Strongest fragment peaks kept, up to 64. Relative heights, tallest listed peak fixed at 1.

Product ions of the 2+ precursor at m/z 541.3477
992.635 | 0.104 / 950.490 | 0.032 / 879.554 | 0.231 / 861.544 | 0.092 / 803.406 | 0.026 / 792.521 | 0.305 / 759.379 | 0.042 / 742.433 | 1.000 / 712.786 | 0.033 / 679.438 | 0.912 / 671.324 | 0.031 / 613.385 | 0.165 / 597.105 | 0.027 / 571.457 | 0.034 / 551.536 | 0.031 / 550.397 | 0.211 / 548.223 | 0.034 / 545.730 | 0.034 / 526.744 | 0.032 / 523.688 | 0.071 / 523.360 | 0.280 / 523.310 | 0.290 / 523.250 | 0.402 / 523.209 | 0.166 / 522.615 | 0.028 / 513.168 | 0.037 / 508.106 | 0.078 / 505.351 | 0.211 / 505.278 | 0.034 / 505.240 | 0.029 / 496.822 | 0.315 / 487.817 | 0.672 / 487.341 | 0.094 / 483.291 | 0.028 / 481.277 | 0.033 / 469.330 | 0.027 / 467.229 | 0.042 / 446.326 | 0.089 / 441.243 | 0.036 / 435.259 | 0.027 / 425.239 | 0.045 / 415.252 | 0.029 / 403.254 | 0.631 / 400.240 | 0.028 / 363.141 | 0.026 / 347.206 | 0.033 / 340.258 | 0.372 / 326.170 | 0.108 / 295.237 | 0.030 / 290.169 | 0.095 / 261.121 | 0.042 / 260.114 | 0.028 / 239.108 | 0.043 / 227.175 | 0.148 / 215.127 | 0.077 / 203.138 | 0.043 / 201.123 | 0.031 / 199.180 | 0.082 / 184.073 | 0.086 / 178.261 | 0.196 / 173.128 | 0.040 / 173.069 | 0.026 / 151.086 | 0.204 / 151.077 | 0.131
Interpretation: LLLPLELSLA
Posterior probability: 99%
Competing matches: none found
Modifications: none
Theoretical neutral mass: 1080.6794 Da
Precursor error: +1.3 ppm
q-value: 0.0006
From protein: Draxin (DRAXIN, Q8NBI3)
Annotated peaks:
mz,ion
173.128,internal-LS-CO
199.180,a2+
201.123,internal-LS
203.138,y2+
227.175,b2+
290.169,y3+
340.258,b3+
403.254,y4+
550.397,b5+
679.438,b6+
742.433,y7+
792.521,b7+
861.544,b8-H2O+
879.554,b8+
992.635,b9+

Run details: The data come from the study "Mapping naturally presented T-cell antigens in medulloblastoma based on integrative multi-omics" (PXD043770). The sample was taken from Homo sapiens. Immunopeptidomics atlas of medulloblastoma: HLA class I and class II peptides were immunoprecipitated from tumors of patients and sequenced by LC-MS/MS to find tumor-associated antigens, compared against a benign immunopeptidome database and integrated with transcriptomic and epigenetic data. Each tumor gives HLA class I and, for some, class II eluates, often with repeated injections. Conditions of this sample: material: brain tumor tissue; clinical group: medulloblastoma; extract: HLA class I immunoprecipitation (W6/32). No digest: the peptides were measured without adding a protease. Fragmentation: CID; instrument: Orbitrap Fusion Lumos.